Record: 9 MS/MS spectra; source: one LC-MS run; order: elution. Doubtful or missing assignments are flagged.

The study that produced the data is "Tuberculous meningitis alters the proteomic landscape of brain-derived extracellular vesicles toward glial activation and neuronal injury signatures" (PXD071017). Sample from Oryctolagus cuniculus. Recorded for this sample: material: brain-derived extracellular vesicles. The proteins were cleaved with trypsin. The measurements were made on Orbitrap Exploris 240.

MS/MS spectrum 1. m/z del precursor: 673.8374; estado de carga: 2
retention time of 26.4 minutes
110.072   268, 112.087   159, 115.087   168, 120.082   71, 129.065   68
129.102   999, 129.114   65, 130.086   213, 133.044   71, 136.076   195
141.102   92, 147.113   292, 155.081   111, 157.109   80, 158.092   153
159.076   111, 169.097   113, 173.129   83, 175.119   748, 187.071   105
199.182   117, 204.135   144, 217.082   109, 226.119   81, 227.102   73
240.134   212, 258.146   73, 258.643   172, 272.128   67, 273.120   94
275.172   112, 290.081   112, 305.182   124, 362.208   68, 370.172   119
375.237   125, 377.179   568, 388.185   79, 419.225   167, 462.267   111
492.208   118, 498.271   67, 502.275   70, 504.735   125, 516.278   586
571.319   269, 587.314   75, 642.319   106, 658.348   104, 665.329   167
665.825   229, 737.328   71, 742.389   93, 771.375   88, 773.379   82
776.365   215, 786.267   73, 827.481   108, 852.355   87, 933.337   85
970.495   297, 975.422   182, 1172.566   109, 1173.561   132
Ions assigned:
  175.119 y1
  377.179 y3
  492.208 y4
  776.365 y7
  571.319 b5
  742.389 b7
  970.495 b9
  1172.566 b11
  157.109 y1-H2O
  158.092 y1-NH3
  273.120 y2-NH3
  1173.561 y11-NH3
  419.225 b8-H2O 2+
  129.114 a1
  665.329 precursor-NH3 2+
  112.087 immonium R-NH3
  665.825 precursor-NH3 2+ 13C
Proposed peptides:
1. RLVSDGNIN[+0.9840]SDR (75%)
2. other (25%)
Precursor neutral mass: 1345.660 Da

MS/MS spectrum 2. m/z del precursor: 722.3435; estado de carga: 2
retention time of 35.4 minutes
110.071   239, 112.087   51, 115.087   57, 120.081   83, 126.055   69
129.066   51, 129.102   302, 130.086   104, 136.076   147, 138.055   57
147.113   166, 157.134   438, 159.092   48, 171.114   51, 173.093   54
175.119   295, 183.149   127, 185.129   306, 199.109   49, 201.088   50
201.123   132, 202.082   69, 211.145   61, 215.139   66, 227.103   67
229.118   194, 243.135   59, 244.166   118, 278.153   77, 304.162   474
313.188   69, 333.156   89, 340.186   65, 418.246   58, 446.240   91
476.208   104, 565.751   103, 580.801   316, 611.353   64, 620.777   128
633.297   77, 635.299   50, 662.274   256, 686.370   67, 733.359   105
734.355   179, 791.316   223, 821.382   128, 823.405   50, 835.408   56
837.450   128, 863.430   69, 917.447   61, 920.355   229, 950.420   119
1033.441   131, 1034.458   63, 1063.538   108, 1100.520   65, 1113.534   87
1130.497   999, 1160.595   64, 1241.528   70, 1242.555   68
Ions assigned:
  175.119 y1
  304.162 y2
  476.208 y4
  662.274 y6
  791.316 y7
  920.355 y8
  1033.441 y9
  1130.497 y10
  565.751 y10 2+
  185.129 b2
  313.188 b3
  1241.528 y11-NH3
  620.777 y11-H2O 2+
  157.134 a2
  183.149 internal-PL-CO
  211.145 internal-PL
  215.139 internal-LE-CO
  243.135 internal-LE
  340.186 internal-PLE
  112.087 immonium R-NH3
Proposed peptides:
1. ALQPLEEGEGDER selected as M+1 (99%)
Modifications: none; Cleavages seen: 9 of 12; Precursor neutral mass: 1442.672 Da (M+1 peak)

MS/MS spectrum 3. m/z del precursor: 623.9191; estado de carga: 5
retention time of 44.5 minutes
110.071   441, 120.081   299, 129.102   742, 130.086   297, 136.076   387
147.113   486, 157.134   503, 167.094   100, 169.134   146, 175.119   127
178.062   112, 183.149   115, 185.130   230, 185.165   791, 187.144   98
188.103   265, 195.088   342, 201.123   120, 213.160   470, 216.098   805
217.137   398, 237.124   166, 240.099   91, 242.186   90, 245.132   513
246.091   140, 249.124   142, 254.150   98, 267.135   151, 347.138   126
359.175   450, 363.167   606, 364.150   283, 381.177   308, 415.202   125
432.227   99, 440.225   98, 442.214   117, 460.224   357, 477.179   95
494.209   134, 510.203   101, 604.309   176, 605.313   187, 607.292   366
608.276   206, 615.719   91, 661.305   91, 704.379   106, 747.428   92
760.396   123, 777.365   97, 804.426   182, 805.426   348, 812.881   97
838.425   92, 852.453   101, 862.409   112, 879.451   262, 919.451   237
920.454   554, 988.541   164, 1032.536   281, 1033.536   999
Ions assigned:
  147.113 y1
  879.451 y8
  440.225 y8 2+
  185.130 b2
  661.305 b6
  920.454 b25 3+
  129.102 y1-H2O
  130.086 y1-NH3
  242.186 y2-H2O
  862.409 y8-NH3
  254.150 b3-H2O
  157.134 a2
  442.214 internal-AC[+57.0215]PI
  110.071 immonium H
  136.076 immonium Y
Proposed peptides:
1. ALSDHHVYLEGTLLKPN[+0.9840]M[+15.9949]VTPGHAC[+57.0215]PIK (20%)
2. ALSDHHVYLEGTLLKPNM[+15.9949]VTPGHAC[+57.0215]PIK selected as M+1 (5%)
3. other (75%)
Precursor neutral mass: 3114.559 Da

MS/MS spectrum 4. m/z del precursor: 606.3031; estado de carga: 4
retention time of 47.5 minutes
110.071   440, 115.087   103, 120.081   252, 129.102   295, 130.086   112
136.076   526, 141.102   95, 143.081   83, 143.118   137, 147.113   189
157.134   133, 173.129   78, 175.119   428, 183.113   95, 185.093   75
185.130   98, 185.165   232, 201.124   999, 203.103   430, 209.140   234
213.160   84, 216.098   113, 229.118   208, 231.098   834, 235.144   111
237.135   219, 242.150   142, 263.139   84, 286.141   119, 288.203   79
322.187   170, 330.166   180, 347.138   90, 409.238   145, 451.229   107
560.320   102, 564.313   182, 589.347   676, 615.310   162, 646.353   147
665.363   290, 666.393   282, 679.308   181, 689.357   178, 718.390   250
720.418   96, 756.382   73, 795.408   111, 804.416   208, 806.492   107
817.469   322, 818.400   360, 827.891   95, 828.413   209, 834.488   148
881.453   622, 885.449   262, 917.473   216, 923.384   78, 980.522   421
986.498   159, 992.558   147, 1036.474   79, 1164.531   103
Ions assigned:
  175.119 y1
  560.320 y4
  689.357 y5
  818.400 y6
  917.473 y7
  827.891 y14 2+
  229.118 b2
  286.141 b3
  201.124 a2
  242.150 internal-LGA
  110.071 immonium H
Proposed peptides:
1. DLGALAQVHAEN[+0.9840]GDIVEEEQKR (75%)
2. other (25%)
Precursor neutral mass: 2421.183 Da

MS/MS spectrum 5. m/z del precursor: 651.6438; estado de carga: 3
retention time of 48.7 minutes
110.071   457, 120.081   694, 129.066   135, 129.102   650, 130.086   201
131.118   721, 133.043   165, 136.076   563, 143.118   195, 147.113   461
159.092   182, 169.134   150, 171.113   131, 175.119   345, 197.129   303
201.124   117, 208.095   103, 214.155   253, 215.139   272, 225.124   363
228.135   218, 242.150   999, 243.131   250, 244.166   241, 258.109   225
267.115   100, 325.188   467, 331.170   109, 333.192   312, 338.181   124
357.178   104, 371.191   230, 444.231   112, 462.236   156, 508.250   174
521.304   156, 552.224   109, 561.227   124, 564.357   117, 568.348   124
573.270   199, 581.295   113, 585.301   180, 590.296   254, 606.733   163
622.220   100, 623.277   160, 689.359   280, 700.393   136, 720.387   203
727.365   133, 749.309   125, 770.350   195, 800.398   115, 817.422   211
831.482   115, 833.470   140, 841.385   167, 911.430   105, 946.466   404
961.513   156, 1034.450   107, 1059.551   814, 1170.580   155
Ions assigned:
  175.119 y1
  508.250 y4
  623.277 y5
  770.350 y6
  841.385 y7
  197.129 b2
  169.134 a2
  120.081 immonium F
Proposed peptides:
1. VPDGKPENQFAFN[+0.9840]GEFR (85%)
2. other (15%)
Modifications: deamidation on N13; Cleavages seen: 6 of 16; Precursor neutral mass: 1951.910 Da

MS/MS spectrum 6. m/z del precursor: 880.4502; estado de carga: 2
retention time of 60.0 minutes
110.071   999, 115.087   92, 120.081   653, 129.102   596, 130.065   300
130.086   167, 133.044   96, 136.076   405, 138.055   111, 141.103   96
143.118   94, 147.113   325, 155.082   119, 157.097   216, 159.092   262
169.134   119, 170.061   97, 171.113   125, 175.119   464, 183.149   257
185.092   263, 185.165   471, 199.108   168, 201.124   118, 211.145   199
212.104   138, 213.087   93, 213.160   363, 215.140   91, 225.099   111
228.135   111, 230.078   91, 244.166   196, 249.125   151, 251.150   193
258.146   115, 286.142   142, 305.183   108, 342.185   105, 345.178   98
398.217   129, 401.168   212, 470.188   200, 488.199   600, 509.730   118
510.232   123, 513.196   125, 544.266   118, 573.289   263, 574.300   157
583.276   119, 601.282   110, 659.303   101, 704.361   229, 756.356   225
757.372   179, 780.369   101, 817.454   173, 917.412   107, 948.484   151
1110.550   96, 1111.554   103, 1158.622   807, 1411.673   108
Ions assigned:
  147.113 y1
  704.361 y6
  948.484 y8
  1158.622 y10
  185.092 b2
  286.142 b3
  488.199 b5
  601.282 b6
  129.102 y1-H2O
  130.086 y1-NH3
  345.178 y3-H2O
  573.289 y5-NH3
  470.188 b5-H2O
  583.276 b6-H2O
  157.097 a2
  258.146 a3
  342.185 internal-PLM
  401.168 internal-PTSD
Proposed peptides:
1. SPTSDIPLMLNQVESK selected as M+1 (99%)
Modifications: none; Cleavages seen: 7 of 15; Precursor neutral mass: 1758.886 Da (M+1 peak)

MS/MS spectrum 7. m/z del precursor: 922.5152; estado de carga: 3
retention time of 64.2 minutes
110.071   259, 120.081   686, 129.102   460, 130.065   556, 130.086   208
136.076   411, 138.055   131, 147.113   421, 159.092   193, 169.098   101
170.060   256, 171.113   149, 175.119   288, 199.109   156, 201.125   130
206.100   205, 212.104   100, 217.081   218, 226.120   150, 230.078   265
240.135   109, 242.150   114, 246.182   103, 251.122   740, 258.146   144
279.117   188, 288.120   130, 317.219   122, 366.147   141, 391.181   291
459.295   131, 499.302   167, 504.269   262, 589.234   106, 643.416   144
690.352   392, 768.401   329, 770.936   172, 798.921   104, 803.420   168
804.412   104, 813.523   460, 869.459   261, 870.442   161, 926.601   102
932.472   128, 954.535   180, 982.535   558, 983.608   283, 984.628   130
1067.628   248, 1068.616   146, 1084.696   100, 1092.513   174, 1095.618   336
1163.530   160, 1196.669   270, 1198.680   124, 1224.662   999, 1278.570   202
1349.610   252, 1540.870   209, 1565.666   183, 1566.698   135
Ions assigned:
  147.113 y1
  246.182 y2
  317.219 y3
  459.295 y5
  643.416 y7
  813.523 y9
  926.601 y10
  1540.870 y17
  770.936 y17 2+
  499.302 b5
  768.401 b8
  869.459 b9
  982.535 b10
  1095.618 b11
  1224.662 b12
  129.102 y1-H2O
  130.086 y1-NH3
  212.104 b3-H2O
  954.535 a10
  1067.628 a11
  1196.669 a12
  242.150 internal-GLA
Proposed peptides:
1. AGTLRPGDTIIEPTSGNTGIGLALAAAVK selected as M+1 (99%)
Modifications: none; Cleavages seen: 13 of 28; Precursor neutral mass: 2764.524 Da (M+1 peak)

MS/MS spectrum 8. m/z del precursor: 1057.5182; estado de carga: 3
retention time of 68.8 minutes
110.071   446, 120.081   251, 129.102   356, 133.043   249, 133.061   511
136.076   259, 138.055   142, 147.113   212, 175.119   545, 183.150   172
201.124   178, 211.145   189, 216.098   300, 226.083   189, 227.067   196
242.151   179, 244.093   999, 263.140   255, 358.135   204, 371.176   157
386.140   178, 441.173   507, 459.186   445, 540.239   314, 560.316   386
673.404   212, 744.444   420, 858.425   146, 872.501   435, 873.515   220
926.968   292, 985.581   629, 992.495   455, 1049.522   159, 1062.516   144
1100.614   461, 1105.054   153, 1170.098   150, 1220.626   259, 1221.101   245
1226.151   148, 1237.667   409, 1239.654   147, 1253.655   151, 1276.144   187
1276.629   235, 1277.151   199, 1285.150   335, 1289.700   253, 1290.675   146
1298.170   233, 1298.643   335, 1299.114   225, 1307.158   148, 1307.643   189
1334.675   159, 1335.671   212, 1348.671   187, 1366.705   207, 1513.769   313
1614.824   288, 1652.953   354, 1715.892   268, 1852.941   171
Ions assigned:
  175.119 y1
  560.316 y5
  673.404 y6
  744.444 y7
  872.501 y8
  985.581 y9
  1100.614 y10
  1237.667 y11
  1366.705 y12
  1513.769 y13
  1614.824 y14
  1715.892 y15
  858.425 y15 2+
  1852.941 y16
  926.968 y16 2+
  992.495 y17 2+
  244.093 b2
  358.135 b3
  459.186 b4
  1220.626 y11-NH3
  226.083 b2-H2O
  227.067 b2-NH3
  441.173 b4-H2O
  540.239 b5-H2O
  216.098 a2
  201.124 internal-TV
  242.151 internal-LQ
  110.071 immonium H
  120.081 immonium F
Proposed peptides:
1. DQNTVETLQRMHTTFEHDIQALGTQVR selected as M+2 (70%)
2. DQNTVETLQ[+0.9840]RMHTTFEHDIQALGTQVR selected as M+1 (25%)
Precursor neutral mass: 3169.533 Da (M+2 peak)

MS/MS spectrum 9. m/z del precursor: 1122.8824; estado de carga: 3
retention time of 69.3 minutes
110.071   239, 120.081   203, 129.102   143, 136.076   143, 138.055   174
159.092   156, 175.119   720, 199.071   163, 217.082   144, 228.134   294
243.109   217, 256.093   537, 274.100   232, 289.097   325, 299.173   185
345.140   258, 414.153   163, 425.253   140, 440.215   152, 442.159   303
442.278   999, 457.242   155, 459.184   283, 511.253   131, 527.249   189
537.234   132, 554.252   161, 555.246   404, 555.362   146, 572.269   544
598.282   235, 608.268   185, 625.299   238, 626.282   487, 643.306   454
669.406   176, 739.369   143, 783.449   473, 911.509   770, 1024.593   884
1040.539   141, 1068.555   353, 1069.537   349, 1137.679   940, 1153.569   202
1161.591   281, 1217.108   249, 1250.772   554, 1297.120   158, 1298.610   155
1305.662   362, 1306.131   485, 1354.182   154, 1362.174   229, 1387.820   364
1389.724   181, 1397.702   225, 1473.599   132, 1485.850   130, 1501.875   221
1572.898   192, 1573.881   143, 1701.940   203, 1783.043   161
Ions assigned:
  175.119 y1
  442.278 y4
  555.362 y5
  669.406 y6
  783.449 y7
  911.509 y8
  1024.593 y9
  1137.679 y10
  1250.772 y11
  1387.820 y12
  1501.875 y13
  1572.898 y14
  1701.940 y15
  1068.555 y19 2+
  1161.591 y20 2+
  1362.174 y23 2+
  1397.702 y24 2+
  217.082 b2
  345.140 b4
  459.184 b5
  572.269 b6
  643.306 b7
  425.253 y4-NH3
  1217.108 y21-NH3 2+
  1297.120 y22-NH3 2+
  199.071 b2-H2O
  256.093 b3-H2O
  442.159 b5-NH3
  554.252 b6-H2O
  555.246 b6-NH3
  625.299 b7-H2O
  626.282 b7-NH3
  739.369 b8-NH3
  228.134 internal-NL
  243.109 internal-QN
  289.097 internal-C[+57.0215]Q
  299.173 internal-ANL
  110.071 immonium H
  120.081 immonium F
  159.092 immonium W
Proposed peptides:
1. DTGANLAIC[+57.0215]QWGFDDEANHLLLQNNLPAVR selected as M+1 (98%)
Modifications: carbamidomethylation on C9; Cleavages seen: 20 of 29; Precursor neutral mass: 3365.625 Da (M+1 peak)